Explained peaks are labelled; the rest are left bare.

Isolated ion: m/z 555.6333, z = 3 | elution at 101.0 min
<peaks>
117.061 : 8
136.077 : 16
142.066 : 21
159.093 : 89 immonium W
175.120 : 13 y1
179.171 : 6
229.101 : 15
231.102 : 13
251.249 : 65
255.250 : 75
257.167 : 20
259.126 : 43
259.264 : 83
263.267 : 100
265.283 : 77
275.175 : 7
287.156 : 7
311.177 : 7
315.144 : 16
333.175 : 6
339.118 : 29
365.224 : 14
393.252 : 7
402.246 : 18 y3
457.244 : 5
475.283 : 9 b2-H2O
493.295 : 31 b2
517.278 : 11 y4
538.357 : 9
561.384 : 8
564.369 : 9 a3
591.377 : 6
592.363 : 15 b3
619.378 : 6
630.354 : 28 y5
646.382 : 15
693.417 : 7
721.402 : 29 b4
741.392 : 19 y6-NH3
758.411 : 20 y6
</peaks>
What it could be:
1. (+304.21)-TSVEWQIDQVR 0.99
Mods: a TMTpro tag on the N-terminus
Molecular formula: C67[13C]7H118N18[15N]2O23
Error: -4.4 ppm
Intensity explained: 30%
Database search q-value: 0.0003
Species: Cricetulus griseus

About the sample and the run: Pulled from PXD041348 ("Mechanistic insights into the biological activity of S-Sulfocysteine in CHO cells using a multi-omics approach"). The sample originates from Cricetulus griseus. Sample conditions: run type: fraction series; strain: CHO-K1 GS; material: cells; extract: tryptic peptides, high pH reversed-phase fraction; fraction: fraction 2. The protease here was trypsin. The instrument was timsTOF Pro.